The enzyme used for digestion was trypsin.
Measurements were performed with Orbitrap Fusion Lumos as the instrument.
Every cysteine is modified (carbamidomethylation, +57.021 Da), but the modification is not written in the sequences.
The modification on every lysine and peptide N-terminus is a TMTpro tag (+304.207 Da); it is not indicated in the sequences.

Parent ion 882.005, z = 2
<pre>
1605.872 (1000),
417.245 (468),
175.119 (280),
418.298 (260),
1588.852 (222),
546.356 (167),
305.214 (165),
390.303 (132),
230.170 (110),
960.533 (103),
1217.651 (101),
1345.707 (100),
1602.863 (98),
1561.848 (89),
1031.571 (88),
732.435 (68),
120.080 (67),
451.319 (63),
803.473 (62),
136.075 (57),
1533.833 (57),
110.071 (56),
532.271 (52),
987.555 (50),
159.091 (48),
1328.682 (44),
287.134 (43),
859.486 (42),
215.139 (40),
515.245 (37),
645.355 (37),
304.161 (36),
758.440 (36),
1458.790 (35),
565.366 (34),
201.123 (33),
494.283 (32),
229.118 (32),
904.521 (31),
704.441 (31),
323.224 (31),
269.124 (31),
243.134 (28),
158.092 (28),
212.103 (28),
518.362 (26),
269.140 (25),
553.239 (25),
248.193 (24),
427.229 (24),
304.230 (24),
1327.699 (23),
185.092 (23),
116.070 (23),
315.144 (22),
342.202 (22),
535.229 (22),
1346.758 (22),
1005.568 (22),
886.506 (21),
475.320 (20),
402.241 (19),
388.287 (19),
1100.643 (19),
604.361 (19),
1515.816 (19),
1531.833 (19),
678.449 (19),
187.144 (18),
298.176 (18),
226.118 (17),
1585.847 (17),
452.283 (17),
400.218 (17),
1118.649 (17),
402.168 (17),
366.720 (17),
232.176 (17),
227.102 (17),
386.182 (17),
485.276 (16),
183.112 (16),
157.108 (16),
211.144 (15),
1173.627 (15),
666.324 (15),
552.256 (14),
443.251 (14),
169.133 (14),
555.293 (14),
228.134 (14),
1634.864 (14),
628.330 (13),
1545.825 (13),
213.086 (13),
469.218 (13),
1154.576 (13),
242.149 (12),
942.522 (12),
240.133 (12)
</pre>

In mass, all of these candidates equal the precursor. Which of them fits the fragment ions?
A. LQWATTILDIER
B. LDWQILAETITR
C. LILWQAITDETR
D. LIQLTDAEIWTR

A: LQWATTILDIER. Number of matched b and y ions: 19 for A, 6 for B, 3 for C and 3 for D.

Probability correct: 99%
Peaks accounted for:
y1-H2O: 157.108
y1-NH3: 158.092
Imm-W: 159.091
y1: 175.119
int. TI-CO: 187.144
int. LD-CO: 201.123
int. TI: 215.139
int. LD: 229.118
int. IE: 243.134
y2-NH3: 287.134
y2: 304.161
whole tag: 305.214
int. QW: 315.144
int. ILD: 342.202
int. QWA: 386.182
a1: 390.303
y3-NH3: 400.218
y3: 417.245
b1: 418.298
int. TILD: 443.251
y4-NH3: 515.245
a2: 518.362
y4: 532.271
b2: 546.356
y5-NH3: 628.330
y5: 645.355
a3: 704.441
b3: 732.435
y6: 758.440
b4: 803.473
y7: 859.486
b5-H2O: 886.506
b5: 904.521
y8-H2O: 942.522
y8: 960.533
b6-H2O: 987.555
b6: 1005.568
y9: 1031.571
b7-H2O: 1100.643
b7: 1118.649
y10: 1217.651
y11-H2O: 1327.699
y11-NH3: 1328.682
y11: 1345.707
b9: 1346.758